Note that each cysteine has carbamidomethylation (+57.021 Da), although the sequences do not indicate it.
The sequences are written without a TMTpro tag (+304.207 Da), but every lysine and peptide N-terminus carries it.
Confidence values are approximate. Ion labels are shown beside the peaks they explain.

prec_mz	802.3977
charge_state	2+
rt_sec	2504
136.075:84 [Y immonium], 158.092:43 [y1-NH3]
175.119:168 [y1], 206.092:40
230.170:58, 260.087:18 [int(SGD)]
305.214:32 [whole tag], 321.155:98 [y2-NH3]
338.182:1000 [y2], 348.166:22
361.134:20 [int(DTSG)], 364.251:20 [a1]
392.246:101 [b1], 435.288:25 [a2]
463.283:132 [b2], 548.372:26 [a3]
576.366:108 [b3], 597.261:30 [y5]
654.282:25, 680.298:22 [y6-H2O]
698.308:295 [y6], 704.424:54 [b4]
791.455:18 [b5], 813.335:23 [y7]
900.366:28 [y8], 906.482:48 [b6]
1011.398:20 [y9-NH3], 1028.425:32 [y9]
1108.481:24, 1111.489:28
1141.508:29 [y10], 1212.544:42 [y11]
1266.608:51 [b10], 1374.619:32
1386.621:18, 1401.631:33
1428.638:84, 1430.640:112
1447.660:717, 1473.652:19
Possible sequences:
1) SAIQSDTSGDYR, 99%
PTMs: only the fixed ones; Formula: C60[13C]7H107N17[15N]2O26; Matched intensity: 68%; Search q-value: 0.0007; Protein's organism: Mus musculus; Measured neutral mass: 1602.781 Da; Peptide ends: one end was not made by the enzyme

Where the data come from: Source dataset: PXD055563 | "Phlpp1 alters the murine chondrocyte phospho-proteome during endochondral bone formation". Species sampled: Mus musculus. The sample: material: chondrocytes; extract: total protein (unenriched); fraction: 03. Protease for the digest: trypsin. For these measurements the instrument was Orbitrap Fusion Lumos.